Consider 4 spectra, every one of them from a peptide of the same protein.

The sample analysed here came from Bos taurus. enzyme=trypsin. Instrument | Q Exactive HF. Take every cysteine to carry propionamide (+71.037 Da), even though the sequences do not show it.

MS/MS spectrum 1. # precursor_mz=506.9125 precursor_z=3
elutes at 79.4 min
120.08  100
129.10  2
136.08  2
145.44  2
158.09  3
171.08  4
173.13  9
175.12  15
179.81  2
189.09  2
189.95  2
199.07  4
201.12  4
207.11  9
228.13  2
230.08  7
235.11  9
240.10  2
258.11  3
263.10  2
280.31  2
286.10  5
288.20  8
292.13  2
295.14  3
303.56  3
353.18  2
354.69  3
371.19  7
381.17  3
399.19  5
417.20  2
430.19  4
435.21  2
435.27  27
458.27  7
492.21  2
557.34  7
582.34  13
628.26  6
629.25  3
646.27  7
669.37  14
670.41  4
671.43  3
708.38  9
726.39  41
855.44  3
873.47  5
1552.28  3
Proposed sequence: ESSLNDFGSFFLR
Chance of being right: 0.99
Fragment assignments: 120.08 is F immonium; 726.39 is y6+; 435.27 is y3+; 175.12 is y1+; 669.37 is y5+; 582.34 is y4+; 207.11 is internal SF-CO; 708.38 is y6-H2O+; 235.11 is internal SF; 173.13 is internal SL-CO; 288.20 is y2+; 230.08 is internal ND; 646.27 is b6+; 628.26 is b6-H2O+; 399.19 is b4-H2O+; 286.10 is b3-H2O+; 873.47 is y7+; 199.07 is b2-H2O+; 430.19 is internal SLND; 201.12 is internal SL; 295.14 is internal FF; 855.44 is y7-H2O+; 354.69 is y6-H2O++; 158.09 is y1-NH3+; 263.10 is internal DF; 417.20 is b4+; 189.09 is a2+; 228.13 is internal LN; 292.13 is internal FGS

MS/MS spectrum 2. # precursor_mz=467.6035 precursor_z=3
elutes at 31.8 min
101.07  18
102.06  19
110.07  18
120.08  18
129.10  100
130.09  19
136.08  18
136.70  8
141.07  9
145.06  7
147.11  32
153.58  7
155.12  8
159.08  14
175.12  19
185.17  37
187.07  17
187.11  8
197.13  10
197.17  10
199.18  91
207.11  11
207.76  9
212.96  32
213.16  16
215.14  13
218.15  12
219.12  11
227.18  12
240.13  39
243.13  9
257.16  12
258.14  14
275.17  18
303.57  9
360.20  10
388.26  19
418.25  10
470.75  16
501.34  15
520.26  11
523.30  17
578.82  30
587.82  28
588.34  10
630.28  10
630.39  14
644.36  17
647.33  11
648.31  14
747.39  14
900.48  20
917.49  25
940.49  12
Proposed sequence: LIEKGETELIQK
Chance of being right: 0.99
Fragment assignments: 129.10 is y1-H2O+; 199.18 is a2+; 147.11 is y1+; 578.82 is y10-H2O++; 587.82 is y10++; 917.49 is y8+; 900.48 is b8+; 130.09 is y1-NH3+; 102.06 is E immonium; 388.26 is y3+; 275.17 is y2+; 101.07 is Q immonium; 644.36 is y11++; 523.30 is y9++; 501.34 is y4+; 630.39 is y5+; 258.14 is y2-NH3+; 227.18 is b2+; 257.16 is y2-H2O+

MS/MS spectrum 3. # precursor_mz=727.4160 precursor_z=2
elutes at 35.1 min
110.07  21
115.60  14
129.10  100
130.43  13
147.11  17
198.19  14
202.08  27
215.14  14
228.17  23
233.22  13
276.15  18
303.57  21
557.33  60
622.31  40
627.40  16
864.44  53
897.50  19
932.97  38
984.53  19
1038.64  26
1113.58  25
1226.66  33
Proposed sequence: KVIEGQLEPALEK
Chance of being right: 0.99
Fragment assignments: 129.10 is y1-H2O+; 557.33 is y5+; 1226.66 is y11+; 1113.58 is y10+; 228.17 is b2+; 897.50 is b8+; 984.53 is y9+; 276.15 is y2+; 147.11 is y1+

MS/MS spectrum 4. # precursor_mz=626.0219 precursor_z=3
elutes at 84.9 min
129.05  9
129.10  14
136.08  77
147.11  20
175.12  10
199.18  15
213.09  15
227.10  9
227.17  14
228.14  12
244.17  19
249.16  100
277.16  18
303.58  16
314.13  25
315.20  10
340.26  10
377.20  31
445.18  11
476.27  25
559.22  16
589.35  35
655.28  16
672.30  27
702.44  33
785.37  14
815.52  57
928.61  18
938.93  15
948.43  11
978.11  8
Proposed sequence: YIPDTMNLILLLVTEK
Chance of being right: 0.99
Fragment assignments: 249.16 is a2+; 136.08 is Y immonium; 815.52 is y7+; 589.35 is y5+; 702.44 is y6+; 377.20 is y3+; 672.30 is internal PDTMNL; 314.13 is internal PDT; 476.27 is y4+; 147.11 is y1+; 928.61 is y8+; 277.16 is b2+; 559.22 is internal PDTMN; 199.18 is internal LI-CO; 213.09 is internal PD; 129.10 is y1-H2O+; 227.17 is internal LI; 228.14 is internal NL; 445.18 is internal PDTM; 340.26 is internal LIL

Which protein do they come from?
Leucine-rich PPR motif-containing protein, mitochondrial (LRPPRC, A0AAA9SR44).

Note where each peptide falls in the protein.
YIPDTMNLILLLVTEK (335-350), ESSLNDFGSFFLR (367-379), LIEKGETELIQK (876-887), KVIEGQLEPALEK (1234-1246).

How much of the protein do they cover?
4% coverage, from 54 of 1404 residues.